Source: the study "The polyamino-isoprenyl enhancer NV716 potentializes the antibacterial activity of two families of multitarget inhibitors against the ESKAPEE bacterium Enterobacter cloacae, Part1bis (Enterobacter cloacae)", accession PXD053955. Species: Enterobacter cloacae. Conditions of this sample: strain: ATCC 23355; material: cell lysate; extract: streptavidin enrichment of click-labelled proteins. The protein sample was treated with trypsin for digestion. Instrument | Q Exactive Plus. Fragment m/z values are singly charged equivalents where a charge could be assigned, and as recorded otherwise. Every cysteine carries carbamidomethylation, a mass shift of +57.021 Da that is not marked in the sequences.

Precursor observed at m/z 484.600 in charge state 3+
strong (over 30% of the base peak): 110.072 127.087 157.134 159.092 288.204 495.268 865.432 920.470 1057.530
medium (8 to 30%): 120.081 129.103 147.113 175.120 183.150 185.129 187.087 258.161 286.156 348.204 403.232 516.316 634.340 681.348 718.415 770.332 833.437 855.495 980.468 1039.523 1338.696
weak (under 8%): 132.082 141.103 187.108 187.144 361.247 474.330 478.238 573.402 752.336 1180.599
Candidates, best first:
  LAPIHSDTTLDIR - confident
Modifications: none
Calculated mass: 1450.7780 Da
Share of listed intensity explained: 53%
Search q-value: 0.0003
Protein's organism: Enterobacter cloacae
Measured neutral mass: 1450.778 Da
Marked peaks: imm. H = 110.07, a2 = 157.13, y1 = 175.12, b2 = 185.13, y2 = 288.20, PIH internal = 348.20, y3 = 403.23, y4 = 516.32, y11++ = 634.34, y6 = 718.42, y7 = 833.44, y8 = 920.47, y9-H2O = 1039.52, y9 = 1057.53, y12 = 1338.70